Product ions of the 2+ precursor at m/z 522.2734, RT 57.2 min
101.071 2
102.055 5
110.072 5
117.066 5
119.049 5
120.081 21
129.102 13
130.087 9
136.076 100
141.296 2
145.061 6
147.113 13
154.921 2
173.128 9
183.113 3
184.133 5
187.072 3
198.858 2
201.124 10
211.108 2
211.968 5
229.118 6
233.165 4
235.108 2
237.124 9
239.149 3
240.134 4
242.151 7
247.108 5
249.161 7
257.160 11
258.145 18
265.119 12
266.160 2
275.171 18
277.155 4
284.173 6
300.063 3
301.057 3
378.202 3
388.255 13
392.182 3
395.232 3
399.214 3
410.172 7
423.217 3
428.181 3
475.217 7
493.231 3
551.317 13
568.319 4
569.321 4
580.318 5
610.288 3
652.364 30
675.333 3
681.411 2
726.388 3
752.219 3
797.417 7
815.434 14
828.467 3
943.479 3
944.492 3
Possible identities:
#1 [Formyl]-SLYTYIQK, 85%
Modifications: formylation on the N-terminus
Formula: C49H74N10O15
Theoretical neutral mass: 1042.5335 Da
Precursor mass error: -1.2 ppm
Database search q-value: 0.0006
Measured neutral mass: 1042.532 Da
Order not shown by the fragments: S1-L2
Fragment ions: 101.07 (Q immonium), 129.10 (y1-H2O), 130.09 (y1-NH3), 136.08 (Y immonium), 147.11 (y1), 201.12 (a2), 211.11 (b2-H2O), 229.12 (b2), 237.12 (internal YT-CO), 242.15 (internal IQ), 247.11 (internal YT-H2O), 249.16 (internal LY-CO), 257.16 (y2-H2O), 258.15 (y2-NH3), 265.12 (internal YT), 275.17 (y2), 277.16 (internal LY), 378.20 (internal LYT), 388.26 (y3), 392.18 (b3), 399.21 (y6-H2O 2+), 410.17 (internal YTY-H2O), 428.18 (internal YTY), 475.22 (b4-H2O), 493.23 (b4), 551.32 (y4), 652.36 (y5), 797.42 (y6-H2O), 815.43 (y6)

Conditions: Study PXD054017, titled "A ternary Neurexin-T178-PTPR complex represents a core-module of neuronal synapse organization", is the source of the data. The study covers Mus musculus and Rattus norvegicus. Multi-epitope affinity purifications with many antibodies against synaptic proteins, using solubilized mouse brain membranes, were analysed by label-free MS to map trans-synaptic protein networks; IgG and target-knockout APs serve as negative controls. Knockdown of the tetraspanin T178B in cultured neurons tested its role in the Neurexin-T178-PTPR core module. Sample details: genotype: T178B knockdown (shRNA); treatment: affinity purification with anti-PTPRS; method: Q Exactive HF-X, HCD top25. Cleaved with trypsin.